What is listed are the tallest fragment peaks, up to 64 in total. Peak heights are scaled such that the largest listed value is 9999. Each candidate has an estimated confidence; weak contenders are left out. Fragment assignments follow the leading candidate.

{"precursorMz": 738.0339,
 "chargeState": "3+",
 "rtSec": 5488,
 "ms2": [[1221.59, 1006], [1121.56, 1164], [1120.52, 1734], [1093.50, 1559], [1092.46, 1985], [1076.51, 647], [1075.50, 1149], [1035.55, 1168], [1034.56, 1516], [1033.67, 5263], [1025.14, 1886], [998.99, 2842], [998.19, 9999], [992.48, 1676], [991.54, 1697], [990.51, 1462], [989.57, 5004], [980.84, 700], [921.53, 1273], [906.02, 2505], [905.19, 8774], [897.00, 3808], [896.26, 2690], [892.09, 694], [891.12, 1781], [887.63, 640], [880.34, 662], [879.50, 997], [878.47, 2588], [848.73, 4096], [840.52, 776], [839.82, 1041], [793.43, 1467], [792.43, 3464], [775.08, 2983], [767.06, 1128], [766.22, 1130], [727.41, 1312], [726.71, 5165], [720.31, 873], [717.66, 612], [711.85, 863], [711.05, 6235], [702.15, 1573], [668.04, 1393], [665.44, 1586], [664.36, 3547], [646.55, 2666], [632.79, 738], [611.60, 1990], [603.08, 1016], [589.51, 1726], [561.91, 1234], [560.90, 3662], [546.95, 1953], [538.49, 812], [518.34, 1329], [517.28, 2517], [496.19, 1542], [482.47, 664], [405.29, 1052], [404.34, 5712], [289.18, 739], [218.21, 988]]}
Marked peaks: 218.21 -> y2+, 289.18 -> y3+, 404.34 -> y4+, 517.28 -> y5+, 664.36 -> y6+, 792.43 -> y7+, 921.53 -> y8+, 1035.55 -> y9+, 1092.46 -> y10+, 546.95 -> y10++, 1221.59 -> y11+, 611.60 -> y11++, 668.04 -> y12++, 717.66 -> y13++, 878.47 -> b8+, 991.54 -> b9+, 496.19 -> b9++, 1120.52 -> b10+, 560.90 -> b10++, 589.51 -> b11++, 646.55 -> b12++, 711.05 -> b13++, 775.08 -> b14++, 848.73 -> b15++, 905.19 -> b16++, 998.19 -> b18++, 1033.67 -> b19++, 1075.50 -> y10-NH3+, 405.29 -> y4+ iso1, 665.44 -> y6+ iso1, 793.43 -> y7+ iso1, 879.50 -> b8+ iso1, 1076.51 -> y10-NH3+ iso1, 1093.50 -> y10+ iso1, 1121.56 -> b10+ iso1
Hits:
1) LGEHN(+0.98)INVLEGNEQFIDAAK [75%]
2) LGEHNIN(+0.98)VLEGNEQFIDAAK [10%]
Organism: Mus musculus | Neutral mass: 2211.080 Da

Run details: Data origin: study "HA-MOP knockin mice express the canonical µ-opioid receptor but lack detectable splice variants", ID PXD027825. The sample under study is from Mus musculus. The sample: material: brain HA immunoprecipitate, HA-MOP gel band; genotype: HA-MOP knock-in (HA-tagged Oprm1); treatment: morphine; dose: 30 mg/kg i.p; time: 30 min; extract: anti-HA immunoprecipitation, in-gel tryptic digest. The sample was digested using trypsin. Acquisition: CID on LTQ Orbitrap Velos. Fragment m/z values are accurate only to about 0.5.